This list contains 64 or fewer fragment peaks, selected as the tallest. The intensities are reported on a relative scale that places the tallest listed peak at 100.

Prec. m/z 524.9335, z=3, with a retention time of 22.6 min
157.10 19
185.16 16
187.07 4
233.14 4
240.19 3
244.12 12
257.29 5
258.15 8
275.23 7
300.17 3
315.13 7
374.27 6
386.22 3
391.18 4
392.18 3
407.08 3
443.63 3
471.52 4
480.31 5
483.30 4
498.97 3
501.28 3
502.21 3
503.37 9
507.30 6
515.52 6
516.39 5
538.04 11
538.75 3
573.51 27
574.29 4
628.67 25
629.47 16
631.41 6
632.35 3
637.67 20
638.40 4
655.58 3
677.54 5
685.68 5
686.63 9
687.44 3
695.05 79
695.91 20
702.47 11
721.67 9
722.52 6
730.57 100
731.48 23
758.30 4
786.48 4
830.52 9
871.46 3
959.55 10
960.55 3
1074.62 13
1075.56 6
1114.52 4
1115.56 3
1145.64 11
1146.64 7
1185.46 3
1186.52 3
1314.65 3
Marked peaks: y(2) +QK (275.23); y(3) +V (374.27); y(4) +E (503.37); y(5) +K (631.41); y(6) +A (702.47); y(7) +Q (830.52); y(8) +E (959.55); y(8)^2+ (480.31); y(9) +D (1074.62); y(9)^2+ (538.04); y(10) +A (1145.64); y(10)^2+ (573.51); y(11)^2+ +Q (637.67); y(12)^2+ +D (695.05); y(13)^2+ +A (730.57); b(2) +IA (185.16); b(3) +D (300.17); b(8) (871.46); y(2)-18 (257.29); y(2)-17 (258.15); y(13)-18^2+ (721.67); a(2) (157.10); y(11)-18^2+ or y(11)-17^2+ (628.67); y(5) isotope (632.35); y(8) isotope (960.55); y(9) isotope (1075.56); y(10) isotope (1146.64)
Plausible peptides:
- IADQADEQAKEVQK [secure]
Modified residues: none; Elemental formula: C65H109N19O26; Cleavages seen: 12 of 13

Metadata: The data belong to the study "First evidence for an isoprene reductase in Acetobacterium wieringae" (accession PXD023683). An anaerobic enrichment culture dominated by Acetobacterium wieringae (with a minor Comamonas sp.) was grown on H2/bicarbonate with or without isoprene to find proteins involved in isoprene reduction to methylbutene. Label-free comparative metaproteomics of replicate cultures from both conditions was combined with metagenome-assembled genomes. Pooled cell aggregates bead-beaten, 30 kDa filter washed, FASP with DTT/iodoacetamide and trypsin; nanoLC C18 30 min gradient, Orbitrap Fusion Lumos positive ESI data-dependent acquisition, label-free. Enzyme used for proteolysis: trypsin. These are HCD spectra acquired on Orbitrap Fusion Lumos. Fragment m/z values are accurate only to about 0.5.